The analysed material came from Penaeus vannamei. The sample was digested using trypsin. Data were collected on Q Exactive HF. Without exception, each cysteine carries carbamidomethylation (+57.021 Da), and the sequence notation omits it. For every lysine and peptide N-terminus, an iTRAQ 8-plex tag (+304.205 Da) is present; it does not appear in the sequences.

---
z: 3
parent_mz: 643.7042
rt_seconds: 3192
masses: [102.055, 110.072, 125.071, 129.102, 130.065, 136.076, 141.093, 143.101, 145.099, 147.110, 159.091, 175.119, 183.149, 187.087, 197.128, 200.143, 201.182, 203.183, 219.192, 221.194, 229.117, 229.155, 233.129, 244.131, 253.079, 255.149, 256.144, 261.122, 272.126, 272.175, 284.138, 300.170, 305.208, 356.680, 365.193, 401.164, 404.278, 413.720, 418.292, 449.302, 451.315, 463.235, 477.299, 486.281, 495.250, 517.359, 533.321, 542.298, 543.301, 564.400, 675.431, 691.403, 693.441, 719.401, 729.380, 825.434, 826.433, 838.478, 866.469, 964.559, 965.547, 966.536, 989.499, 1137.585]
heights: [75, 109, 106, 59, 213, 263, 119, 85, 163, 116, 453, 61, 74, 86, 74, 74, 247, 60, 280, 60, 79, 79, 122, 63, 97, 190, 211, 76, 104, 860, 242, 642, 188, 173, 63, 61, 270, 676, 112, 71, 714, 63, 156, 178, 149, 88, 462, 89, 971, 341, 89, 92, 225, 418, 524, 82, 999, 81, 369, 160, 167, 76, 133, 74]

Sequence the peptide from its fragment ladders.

The precursor's neutral mass is 1928.091 Da, given m/z 643.7042 and charge 3+.

The y ladder begins at 19.018 (water plus a proton) and is read from the C-terminus:
y1 451.315: +432.297 = K(+304.21)
y2 564.400: +113.085 = L/I
y3 693.441: +129.041 = E
y? 964.559: +271.118 = a gap, perhaps D + R
The gap from the last y ion to the whole peptide (MH+) is 964.54, which corresponds to an open gap

Stepping through the b ions from the N-terminus, beginning from a proton (1.007):
b1 404.278: +403.271 = V with the terminal +304.21
b2 533.321: +129.043 = E
b3 719.401: +186.080 = W
b4 866.469: +147.068 = F
b? 1137.585: +271.116 = a gap, perhaps D + R

Joining the ladders at b 866.469 and y 964.559: 99.08 = V
Joining the ladders at b 1137.585 and y 964.559: 172.04 = a gap, perhaps D + G
Joining the ladders at b 1137.585 and y 693.441: 99.08 = V

The steps fix VEWFV{172.04}VELK, where a mass stands for residues that they leave open. L = Leu or Ile.

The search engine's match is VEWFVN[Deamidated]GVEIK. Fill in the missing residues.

172.04: N[Deamidated]G, 172.048 by calculation
Calculated mass 1928.087 Da; observed 1928.091 Da.

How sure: 0.98
What each peak is:
- 451.315: y1
- 564.400: y2
- 693.441: y3
- 964.559: y6
- 404.278: b1
- 533.321: b2
- 719.401: b3
- 866.469: b4
- 1137.585: b7
- 675.431: y3-H2O
- 691.403: a3
- 838.478: a4
- 401.164: int(N[Deamidated]GVE)
- 102.055: immonium E
- 159.091: immonium W